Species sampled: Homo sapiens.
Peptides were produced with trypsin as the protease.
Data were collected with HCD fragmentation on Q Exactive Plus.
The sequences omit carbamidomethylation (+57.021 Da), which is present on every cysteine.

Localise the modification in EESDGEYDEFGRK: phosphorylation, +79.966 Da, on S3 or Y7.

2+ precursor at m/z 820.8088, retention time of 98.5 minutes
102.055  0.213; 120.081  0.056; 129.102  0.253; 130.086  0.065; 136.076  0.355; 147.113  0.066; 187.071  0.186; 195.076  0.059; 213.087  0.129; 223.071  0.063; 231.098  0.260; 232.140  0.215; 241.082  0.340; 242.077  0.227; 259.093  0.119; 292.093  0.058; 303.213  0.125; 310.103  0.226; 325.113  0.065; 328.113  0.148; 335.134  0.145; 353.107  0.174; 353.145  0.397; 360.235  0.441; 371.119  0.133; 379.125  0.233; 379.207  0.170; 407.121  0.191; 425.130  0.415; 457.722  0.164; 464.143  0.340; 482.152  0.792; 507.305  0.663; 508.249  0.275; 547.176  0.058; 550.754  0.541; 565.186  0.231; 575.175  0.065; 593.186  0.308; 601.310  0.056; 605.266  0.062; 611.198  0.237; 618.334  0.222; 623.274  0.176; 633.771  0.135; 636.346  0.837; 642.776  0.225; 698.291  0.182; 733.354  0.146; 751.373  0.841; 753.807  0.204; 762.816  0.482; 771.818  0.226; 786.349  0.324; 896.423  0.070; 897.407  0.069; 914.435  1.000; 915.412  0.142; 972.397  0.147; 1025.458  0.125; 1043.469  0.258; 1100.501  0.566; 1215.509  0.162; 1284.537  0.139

The site turns out to be S3: EES[Phospho]DGEYDEFGRK. Modification at S3 explains y9++ at 550.754, y7 at 914.435 and y9 at 1100.501; modification at Y7 does not.

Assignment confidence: almost certain
Marked peaks:
147.11	y1
303.21	y2
360.24	y3
507.31	y4
636.35	y5
751.37	y6
914.44	y7
457.72	y7++
1100.50	y9
550.75	y9++
259.09	b2
129.10	y1-H2O
130.09	y1-NH3
618.33	y5-H2O
896.42	y7-H2O
897.41	y7-NH3
642.78	y11-H3PO4++
241.08	b2-H2O
328.11	b3-H3PO4
102.06	a1
231.10	a2
771.82	p-H3PO4++
187.07	int(GE)
120.08	Imm-F
136.08	Imm-Y